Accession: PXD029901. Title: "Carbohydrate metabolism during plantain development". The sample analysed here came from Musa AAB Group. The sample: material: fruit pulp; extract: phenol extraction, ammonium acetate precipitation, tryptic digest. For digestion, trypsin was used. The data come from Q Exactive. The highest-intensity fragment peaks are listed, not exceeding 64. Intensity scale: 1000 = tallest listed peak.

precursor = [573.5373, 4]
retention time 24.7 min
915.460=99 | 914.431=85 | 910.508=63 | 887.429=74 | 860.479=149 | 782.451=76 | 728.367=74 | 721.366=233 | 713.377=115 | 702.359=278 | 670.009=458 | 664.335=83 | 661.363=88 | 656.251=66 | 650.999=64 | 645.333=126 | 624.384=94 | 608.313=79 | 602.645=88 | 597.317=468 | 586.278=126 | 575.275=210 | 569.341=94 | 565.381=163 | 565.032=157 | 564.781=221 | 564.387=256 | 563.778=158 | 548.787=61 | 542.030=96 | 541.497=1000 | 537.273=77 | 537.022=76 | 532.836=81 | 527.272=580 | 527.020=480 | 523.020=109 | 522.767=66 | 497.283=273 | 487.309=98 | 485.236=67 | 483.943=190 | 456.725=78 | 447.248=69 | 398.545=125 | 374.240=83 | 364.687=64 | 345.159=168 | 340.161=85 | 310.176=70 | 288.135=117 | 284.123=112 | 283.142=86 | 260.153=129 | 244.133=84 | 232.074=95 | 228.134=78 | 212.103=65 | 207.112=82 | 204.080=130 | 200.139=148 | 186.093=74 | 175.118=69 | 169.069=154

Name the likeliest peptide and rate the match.
[Acetyl]-SGPGQEEDKKPADQSAHINLK (confidence 98%)

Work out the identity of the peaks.
212.103: internal GPG | 283.142: internal PGQ | 284.123: b3+ | 340.161: internal GPGQ | 374.240: y3+ | 398.545: y11+++ | 447.248: y8-NH3++ | 483.943: y13+++ | 527.020: y19++++ | 527.272: y19++++ 13C | 548.787: y10++ | 597.317: y11++ | 608.313: y16+++ | 624.384: y5+ | 650.999: y17+++ | 656.251: internal PGQEED | 661.363: y12++ | 670.009: y18+++ | 702.359: y19+++ | 721.366: y20+++ | 782.451: y7+ | 910.508: y8+